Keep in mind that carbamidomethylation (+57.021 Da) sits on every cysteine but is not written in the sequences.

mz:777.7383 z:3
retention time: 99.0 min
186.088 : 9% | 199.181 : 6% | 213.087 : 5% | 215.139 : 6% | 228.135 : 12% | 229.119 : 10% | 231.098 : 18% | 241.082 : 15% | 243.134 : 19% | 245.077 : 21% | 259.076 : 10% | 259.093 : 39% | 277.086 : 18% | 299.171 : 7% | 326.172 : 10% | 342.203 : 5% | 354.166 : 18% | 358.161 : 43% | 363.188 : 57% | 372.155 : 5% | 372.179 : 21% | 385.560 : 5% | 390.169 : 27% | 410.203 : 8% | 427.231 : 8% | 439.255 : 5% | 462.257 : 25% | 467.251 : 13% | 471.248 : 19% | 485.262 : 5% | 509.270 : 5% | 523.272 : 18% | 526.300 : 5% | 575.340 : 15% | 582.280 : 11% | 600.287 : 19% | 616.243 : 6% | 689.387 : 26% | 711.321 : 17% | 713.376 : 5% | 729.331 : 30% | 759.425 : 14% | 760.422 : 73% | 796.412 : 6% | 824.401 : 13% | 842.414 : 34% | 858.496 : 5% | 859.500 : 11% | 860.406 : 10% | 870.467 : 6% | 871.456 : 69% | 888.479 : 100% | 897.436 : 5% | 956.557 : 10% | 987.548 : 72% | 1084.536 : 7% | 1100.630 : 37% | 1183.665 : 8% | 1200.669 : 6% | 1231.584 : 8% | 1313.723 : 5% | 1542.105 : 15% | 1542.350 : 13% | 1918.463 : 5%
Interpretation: EEIIDELLEM[Oxidation]LVQANLVTDK
P(correct): 99%
Modified residues: oxidation on M10 | Formula: C101H171N23O37S | Theoretical neutral mass: 2330.1927 Da | Precursor mass error: +0.2 ppm | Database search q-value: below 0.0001 | From protein: PTS sugar transporter subunit IIA (FUT82_06375, A0A0B7GQQ6) | Protein positions: 22-41 | Stretches of unproven order: L8-E9, T18-K20
Ions assigned:
186.088 : 9% = internal-AN | 199.181 : 6% = ? | 213.087 : 5% = ? | 215.139 : 6% = internal-EI-CO | 228.135 : 12% = internal-VQ | 229.119 : 10% = internal-ID | 231.098 : 18% = a2 | 241.082 : 15% = b2-H2O | 243.134 : 19% = internal-EI | 245.077 : 21% = internal-DE | 259.076 : 10% = internal-EM[Oxidation]-H2O | 259.093 : 39% = b2 | 277.086 : 18% = internal-EM[Oxidation] | 299.171 : 7% = internal-VQA | 326.172 : 10% = ? | 342.203 : 5% = internal-IID | 354.166 : 18% = b3-H2O | 358.161 : 43% = internal-IDE | 363.188 : 57% = y3 | 372.155 : 5% = ? | 372.179 : 21% = b3 | 385.560 : 5% = ? | 390.169 : 27% = internal-LEM[Oxidation] | 410.203 : 8% = ? | 427.231 : 8% = internal-QANL | 439.255 : 5% = ? | 462.257 : 25% = y4 | 467.251 : 13% = b4-H2O | 471.248 : 19% = internal-EIID | 485.262 : 5% = b4 | 509.270 : 5% = ? | 523.272 : 18% = ? | 526.300 : 5% = ? | 575.340 : 15% = y5 | 582.280 : 11% = b5-H2O | 600.287 : 19% = b5 | 616.243 : 6% = ? | 689.387 : 26% = y6 | 711.321 : 17% = b6-H2O | 713.376 : 5% = ? | 729.331 : 30% = b6 | 759.425 : 14% = ? | 760.422 : 73% = y7 | 796.412 : 6% = ? | 824.401 : 13% = b7-H2O | 842.414 : 34% = b7 | 858.496 : 5% = ? | 859.500 : 11% = ? | 860.406 : 10% = ? | 870.467 : 6% = y8-H2O | 871.456 : 69% = y8-NH3 | 888.479 : 100% = y8 | 897.436 : 5% = ? | 956.557 : 10% = ? | 987.548 : 72% = y9 | 1084.536 : 7% = b9 | 1100.630 : 37% = y10 | 1183.665 : 8% = y11-CH4SO | 1200.669 : 6% = ? | 1231.584 : 8% = b10 | 1313.723 : 5% = ? | 1542.105 : 15% = ? | 1542.350 : 13% = ? | 1918.463 : 5% = ?

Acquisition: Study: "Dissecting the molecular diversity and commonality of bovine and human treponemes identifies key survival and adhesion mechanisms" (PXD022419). Experimental condition: organism: Treponema phagedenis; material: cell pellet. Protease: trypsin. Measurements were performed with Q Exactive as the instrument.